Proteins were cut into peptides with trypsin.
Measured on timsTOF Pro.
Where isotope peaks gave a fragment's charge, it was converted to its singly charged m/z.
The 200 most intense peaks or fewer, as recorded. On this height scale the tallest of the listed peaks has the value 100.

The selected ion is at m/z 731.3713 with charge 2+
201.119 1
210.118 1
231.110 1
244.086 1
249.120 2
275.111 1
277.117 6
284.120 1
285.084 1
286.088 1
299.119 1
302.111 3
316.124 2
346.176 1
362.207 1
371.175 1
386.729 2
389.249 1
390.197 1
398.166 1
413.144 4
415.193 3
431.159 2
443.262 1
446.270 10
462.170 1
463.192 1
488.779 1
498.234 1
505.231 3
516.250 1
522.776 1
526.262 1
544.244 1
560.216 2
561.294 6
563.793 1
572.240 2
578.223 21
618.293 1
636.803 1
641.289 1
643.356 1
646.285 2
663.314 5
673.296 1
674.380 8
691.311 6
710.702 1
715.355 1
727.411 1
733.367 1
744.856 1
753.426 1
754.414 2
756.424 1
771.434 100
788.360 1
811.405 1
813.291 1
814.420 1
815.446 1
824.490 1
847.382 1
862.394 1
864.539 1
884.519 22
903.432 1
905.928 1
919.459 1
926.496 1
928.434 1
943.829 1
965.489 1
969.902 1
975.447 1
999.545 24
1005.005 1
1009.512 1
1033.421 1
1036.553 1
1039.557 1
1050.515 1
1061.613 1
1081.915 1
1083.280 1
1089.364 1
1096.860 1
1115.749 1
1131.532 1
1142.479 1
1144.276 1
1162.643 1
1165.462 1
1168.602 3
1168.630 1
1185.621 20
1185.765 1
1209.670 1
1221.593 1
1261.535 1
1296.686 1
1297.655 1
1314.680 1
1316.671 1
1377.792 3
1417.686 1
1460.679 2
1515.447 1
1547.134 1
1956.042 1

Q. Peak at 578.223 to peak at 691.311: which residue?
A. A difference of 113.088 is observed; it matches leucine or isoleucine (L/I), residue mass 113.084.

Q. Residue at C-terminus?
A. Arginine (R).

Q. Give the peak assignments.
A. y3 = 389.249, y4 = 446.270, y5 = 561.294, y6 = 674.380, y7 = 771.434, y8 = 884.519, y9 = 999.545, y10 = 1185.621, b2 = 277.117, b3 = 463.192, b4 = 578.223, b5 = 691.311, b6 = 788.360, y7-H2O = 753.426, y7-NH3 = 754.414, y10-NH3 = 1168.602, b4-H2O = 560.216, b5-H2O = 673.296, a2 = 249.120, a5 = 663.314, internal WD = 302.111, internal WDL = 415.193

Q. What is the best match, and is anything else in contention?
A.
  FEWDLPLDGTLR, 99%